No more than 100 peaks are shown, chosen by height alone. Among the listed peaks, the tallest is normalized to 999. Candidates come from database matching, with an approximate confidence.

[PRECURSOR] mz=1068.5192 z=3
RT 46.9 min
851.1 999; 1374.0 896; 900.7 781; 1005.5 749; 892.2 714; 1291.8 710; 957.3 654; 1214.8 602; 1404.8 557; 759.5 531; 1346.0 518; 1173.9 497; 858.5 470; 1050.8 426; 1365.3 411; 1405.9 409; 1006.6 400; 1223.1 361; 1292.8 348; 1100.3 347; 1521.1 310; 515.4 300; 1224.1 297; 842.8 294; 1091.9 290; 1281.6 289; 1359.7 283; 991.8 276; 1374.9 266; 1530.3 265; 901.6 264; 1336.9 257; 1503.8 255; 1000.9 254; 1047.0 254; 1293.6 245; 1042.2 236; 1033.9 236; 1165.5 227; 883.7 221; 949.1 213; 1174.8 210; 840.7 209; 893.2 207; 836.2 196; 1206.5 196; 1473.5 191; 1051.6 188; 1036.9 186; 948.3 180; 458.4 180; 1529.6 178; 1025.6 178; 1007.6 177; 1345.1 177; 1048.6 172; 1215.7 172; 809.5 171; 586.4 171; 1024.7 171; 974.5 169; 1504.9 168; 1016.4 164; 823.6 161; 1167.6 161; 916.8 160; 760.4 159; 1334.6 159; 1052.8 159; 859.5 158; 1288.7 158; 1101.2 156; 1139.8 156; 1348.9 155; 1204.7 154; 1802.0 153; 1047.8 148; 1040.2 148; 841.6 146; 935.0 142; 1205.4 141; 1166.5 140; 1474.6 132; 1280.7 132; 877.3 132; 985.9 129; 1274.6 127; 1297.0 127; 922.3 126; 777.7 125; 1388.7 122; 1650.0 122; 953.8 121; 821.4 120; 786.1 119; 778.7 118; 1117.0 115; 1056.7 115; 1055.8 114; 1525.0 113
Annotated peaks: y4 458.4; y5 515.4; y7 759.5; y7+i 760.4; b15^2 851.1; y8 858.5; y8+i 859.5; b16^2 900.7; b17^2 957.3; y9 1005.5; y9+i 1006.6; y19^2 1016.4; b20^2 1100.3; b21^2 1173.9; y11 1204.7; b22^2 1223.1; b23^2 1280.7; b11 1288.7; y12 1291.8; y12+i 1292.8; b24^2 1345.1; b12 1359.7; b25^2 1374.0; y13 1404.8; y13+i 1405.9; y14 1503.8; y14+i 1504.9; b28^2 1529.6
Call: IANAEHNYEMDANNLVISQAFVDEGPTLK (0.99)
Calculated monoisotopic mass: 3202.5241 Da
Explained intensity: 43%
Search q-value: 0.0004
Protein match: Large ribosomal subunit protein uL22 (rplV, P42060)
Protein positions: 55-83
Specificity: one end was not made by the enzyme
Order not fixed by the main ion series: I1-M10, N13-L15, Q19-A20, P26-L28

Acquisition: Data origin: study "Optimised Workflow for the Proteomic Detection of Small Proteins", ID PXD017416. Biological source: Bacillus subtilis subsp. subtilis str. 168. The sample: strain: 168 trp+; material: cells (intracellular proteins); extract: Lys-C digest; method: LTQ Orbitrap Elite, CID. The fragments were produced by CID. MS2 resolution: low (0.5 m/z tolerance).